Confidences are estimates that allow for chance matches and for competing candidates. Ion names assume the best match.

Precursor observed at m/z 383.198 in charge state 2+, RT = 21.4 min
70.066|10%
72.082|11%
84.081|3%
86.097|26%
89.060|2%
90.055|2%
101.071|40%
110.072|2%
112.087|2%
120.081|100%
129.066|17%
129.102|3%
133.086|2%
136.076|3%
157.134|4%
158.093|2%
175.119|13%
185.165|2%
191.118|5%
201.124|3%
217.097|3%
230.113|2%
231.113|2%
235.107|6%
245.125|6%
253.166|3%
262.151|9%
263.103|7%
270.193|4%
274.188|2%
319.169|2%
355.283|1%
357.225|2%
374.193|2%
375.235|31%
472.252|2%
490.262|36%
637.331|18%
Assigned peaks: 86.097: L/I immonium | 101.071: a2 | 112.087: R-NH3 immonium | 120.081: F immonium | 129.066: b2 | 158.093: y1-NH3 | 175.119: y1 | 201.124: int IS | 235.107: int FD-CO | 245.125: y2-NH3 | 262.151: y2 | 263.103: int FD | 319.169: y5 2+ | 357.225: y3-H2O | 374.193: prec-H2O 2+ | 375.235: y3 | 472.252: y4-H2O | 490.262: y4 | 637.331: y5
Leading candidate: GAFDISR (leaning, 80%) or GAFDLSR (doubtful, 15%)
Measured neutral mass: 764.381 Da

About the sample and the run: This one is from Myxococcus xanthus DK 1622. Recorded for this sample: strain: DK1622 derivative. The peptides result from digestion with trypsin. The mass spectrometer used for acquisition was Q Exactive.